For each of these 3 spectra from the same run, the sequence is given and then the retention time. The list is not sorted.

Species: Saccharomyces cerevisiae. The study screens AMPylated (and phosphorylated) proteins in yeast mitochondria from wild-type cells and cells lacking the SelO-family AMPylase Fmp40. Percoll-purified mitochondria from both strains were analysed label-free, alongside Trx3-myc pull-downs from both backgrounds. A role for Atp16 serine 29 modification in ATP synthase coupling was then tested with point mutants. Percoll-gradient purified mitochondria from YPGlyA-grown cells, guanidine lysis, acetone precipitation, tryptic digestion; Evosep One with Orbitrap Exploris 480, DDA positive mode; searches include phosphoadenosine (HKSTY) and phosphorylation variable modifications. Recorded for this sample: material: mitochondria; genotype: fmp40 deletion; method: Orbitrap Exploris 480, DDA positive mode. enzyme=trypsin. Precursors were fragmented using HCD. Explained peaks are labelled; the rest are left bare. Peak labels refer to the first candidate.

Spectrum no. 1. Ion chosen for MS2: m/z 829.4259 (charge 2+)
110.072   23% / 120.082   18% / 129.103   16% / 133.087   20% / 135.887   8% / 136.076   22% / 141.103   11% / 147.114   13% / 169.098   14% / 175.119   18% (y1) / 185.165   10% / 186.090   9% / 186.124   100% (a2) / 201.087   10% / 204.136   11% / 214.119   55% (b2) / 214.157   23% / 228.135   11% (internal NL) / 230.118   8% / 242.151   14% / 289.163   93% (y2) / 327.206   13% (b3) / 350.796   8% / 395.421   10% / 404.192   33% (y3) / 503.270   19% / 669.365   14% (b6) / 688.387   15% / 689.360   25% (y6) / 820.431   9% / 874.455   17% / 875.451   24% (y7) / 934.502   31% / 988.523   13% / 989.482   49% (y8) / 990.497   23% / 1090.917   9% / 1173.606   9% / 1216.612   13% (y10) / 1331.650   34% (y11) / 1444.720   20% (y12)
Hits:
1) NVLDNLNWSVVN[Deamidated]NR	95%
Recorded at 66.5 min

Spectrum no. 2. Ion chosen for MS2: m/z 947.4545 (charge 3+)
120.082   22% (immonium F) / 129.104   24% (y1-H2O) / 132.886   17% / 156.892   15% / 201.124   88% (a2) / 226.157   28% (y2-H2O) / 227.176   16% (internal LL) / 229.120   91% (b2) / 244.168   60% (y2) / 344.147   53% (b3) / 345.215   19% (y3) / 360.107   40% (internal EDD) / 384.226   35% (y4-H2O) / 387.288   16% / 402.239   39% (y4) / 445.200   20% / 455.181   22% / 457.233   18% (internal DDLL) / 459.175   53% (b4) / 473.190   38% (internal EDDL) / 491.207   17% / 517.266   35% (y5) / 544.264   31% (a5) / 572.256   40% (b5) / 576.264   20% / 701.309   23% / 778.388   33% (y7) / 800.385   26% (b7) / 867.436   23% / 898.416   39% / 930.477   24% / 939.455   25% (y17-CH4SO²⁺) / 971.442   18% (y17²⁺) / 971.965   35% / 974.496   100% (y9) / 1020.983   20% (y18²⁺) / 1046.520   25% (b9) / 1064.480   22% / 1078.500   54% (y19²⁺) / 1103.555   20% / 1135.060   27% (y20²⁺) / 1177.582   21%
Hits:
1) VEDDLLDVFNSSM[Oxidation]EQKPVNFN[Deamidated]GTPK	98%
Recorded at 66.5 min

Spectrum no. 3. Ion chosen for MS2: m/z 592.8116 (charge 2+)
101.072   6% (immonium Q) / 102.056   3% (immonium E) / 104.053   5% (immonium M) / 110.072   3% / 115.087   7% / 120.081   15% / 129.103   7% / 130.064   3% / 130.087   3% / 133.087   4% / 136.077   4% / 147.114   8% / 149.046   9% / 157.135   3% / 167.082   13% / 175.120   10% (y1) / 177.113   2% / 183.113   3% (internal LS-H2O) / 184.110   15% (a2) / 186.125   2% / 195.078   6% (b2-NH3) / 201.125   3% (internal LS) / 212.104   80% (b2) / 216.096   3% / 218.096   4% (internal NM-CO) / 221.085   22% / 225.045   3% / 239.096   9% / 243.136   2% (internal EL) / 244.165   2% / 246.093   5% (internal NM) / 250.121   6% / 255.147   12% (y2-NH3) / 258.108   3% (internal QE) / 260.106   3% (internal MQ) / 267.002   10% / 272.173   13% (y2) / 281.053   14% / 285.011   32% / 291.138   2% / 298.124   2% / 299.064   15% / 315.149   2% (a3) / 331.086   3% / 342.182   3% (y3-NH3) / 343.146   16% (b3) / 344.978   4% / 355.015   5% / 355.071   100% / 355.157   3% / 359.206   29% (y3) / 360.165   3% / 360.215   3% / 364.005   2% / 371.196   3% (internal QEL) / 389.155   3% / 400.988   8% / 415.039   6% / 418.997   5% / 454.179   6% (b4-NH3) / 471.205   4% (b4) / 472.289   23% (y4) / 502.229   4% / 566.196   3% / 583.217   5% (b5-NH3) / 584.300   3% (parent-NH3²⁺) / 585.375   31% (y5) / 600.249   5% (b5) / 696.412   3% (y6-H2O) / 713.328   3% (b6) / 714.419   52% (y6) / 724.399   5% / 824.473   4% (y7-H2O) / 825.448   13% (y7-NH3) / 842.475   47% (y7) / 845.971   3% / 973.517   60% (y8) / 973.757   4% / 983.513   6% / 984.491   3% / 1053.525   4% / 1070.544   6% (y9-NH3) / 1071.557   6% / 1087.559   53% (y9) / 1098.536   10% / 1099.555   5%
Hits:
1) PNMQELLSPR	99%
Recorded at 63.8 min